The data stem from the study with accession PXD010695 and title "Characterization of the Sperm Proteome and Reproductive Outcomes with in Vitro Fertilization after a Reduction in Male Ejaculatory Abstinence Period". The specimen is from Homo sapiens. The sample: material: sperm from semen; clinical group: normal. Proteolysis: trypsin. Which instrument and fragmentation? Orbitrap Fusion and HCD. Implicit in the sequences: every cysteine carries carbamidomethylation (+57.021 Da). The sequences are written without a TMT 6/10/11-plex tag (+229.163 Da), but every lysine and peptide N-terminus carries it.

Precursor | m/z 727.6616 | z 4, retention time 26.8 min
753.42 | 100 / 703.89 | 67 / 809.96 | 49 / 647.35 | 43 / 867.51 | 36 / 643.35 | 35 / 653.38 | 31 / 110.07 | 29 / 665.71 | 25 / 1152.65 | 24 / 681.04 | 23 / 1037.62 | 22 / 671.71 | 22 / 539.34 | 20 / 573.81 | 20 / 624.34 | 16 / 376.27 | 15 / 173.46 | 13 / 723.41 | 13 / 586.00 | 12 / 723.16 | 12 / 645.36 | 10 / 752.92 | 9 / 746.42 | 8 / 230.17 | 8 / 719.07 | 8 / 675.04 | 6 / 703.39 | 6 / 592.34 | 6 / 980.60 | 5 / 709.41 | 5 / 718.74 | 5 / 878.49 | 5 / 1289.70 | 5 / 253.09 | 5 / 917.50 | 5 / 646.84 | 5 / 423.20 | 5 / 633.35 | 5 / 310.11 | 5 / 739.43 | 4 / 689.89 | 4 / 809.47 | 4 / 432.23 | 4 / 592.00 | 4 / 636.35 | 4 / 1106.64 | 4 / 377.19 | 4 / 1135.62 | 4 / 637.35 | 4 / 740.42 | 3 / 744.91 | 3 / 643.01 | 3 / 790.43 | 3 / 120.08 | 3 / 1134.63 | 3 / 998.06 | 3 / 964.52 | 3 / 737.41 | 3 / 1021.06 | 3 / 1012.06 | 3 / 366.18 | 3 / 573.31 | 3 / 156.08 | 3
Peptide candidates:
1. SDKNNEFIVIHN[+0.9840]GIITNYK (0.99)
Mods: deamidation on N12
Backbone bonds with an ion: 14 of 18
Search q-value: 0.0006
From protein: Glutamine--fructose-6-phosphate aminotransferase [isomerizing] 1 (GFPT1, Q06210)
Position in protein: 112-130
Organism: Homo sapiens
Neutral mass: 2906.617 Da
Stretches of unproven order: S1-D2, K3-E6
Peak labels:
  376.27 y1
  539.34 y2
  653.38 y3
  867.51 y5
  980.60 y6
  1037.62 y7
  1152.65 y8
  1289.70 y9
  645.36 y9^2
  432.23 b2
  573.81 b6^2
  647.35 b7^2
  703.89 b8^2
  753.42 b9^2
  809.96 b10^2
  878.49 b11^2
  586.00 b11^3
  624.34 b12^3
  964.52 b13^2
  643.35 b13^3
  1021.06 b14^2
  681.04 b14^3
  718.74 b15^3
  790.43 b17^3
  636.35 y3-NH3
  737.41 y4-NH3
  1134.63 y8-H2O
  1135.62 y8-NH3
  744.91 b9-NH3^2
  1012.06 b14-H2O^2
  723.16 parent-H2O^4
  723.41 parent-NH3^4
  253.09 internal-HN[+0.9840]
  310.11 internal-HN[+0.9840]G
  366.18 internal-IHN[+0.9840]
  423.20 internal-IHN[+0.9840]G
  110.07 immonium H
  120.08 immonium F
  230.17 whole tag
  719.07 b15^3 iso1